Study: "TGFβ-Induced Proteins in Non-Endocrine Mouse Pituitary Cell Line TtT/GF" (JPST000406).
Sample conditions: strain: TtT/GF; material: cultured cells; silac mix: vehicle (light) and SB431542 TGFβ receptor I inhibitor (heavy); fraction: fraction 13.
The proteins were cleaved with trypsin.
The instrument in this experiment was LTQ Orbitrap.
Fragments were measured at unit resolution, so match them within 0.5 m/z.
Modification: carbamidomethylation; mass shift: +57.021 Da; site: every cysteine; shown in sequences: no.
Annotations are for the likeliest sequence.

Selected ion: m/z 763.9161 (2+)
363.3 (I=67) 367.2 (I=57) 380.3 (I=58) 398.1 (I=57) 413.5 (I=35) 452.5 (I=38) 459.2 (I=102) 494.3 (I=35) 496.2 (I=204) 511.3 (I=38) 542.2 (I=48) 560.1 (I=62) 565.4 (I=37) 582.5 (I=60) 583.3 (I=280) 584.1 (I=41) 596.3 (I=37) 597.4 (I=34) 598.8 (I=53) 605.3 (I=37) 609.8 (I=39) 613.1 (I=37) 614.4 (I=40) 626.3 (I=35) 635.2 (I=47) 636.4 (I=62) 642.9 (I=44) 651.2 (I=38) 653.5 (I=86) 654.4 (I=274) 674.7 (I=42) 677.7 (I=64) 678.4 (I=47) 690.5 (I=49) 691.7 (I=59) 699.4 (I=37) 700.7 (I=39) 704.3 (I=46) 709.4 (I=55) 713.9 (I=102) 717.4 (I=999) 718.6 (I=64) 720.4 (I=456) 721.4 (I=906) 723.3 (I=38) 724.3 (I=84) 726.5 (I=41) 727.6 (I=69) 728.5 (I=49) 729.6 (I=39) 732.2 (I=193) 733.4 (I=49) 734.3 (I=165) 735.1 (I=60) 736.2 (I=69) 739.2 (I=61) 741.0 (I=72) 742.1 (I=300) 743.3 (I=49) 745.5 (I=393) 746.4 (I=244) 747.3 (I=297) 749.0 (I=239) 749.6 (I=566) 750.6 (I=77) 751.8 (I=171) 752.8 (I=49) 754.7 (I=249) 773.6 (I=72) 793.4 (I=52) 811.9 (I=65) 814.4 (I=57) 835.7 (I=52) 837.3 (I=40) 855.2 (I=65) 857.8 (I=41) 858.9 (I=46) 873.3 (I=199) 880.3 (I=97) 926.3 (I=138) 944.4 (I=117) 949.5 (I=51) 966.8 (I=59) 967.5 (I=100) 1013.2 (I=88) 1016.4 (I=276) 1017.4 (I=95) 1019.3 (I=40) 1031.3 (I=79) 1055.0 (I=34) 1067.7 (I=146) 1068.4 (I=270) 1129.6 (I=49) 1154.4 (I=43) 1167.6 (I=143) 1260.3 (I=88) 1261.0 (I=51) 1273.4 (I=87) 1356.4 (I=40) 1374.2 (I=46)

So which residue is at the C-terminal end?
K, lysine.

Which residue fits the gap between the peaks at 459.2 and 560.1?
Gap 100.9: threonine (T), residue mass 101.0.

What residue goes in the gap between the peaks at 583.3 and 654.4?
Observed 71.1, residue mass 71.0, matched to alanine (A).

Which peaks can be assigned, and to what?
367.2 → y3+
459.2 → b5+
496.2 → y4+
542.2 → b6-H2O+
560.1 → b6+
583.3 → y5+
584.1 → y5+ M+1
636.4 → y6-H2O+
654.4 → y6+
754.7 → precursor-H2O++
873.3 → b9+
880.3 → y8+
926.3 → b10-H2O+
944.4 → b10+
949.5 → y9-H2O+
967.5 → y9+
1167.6 → y11+

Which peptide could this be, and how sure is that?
{"AGCAVTSLLASELTK(+6)": "99%"}

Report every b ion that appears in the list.
b5, b6, b9 and b10.

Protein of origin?
Protein diaphanous homolog 1 (Diaph1, O08808), residues 1208 to 1222.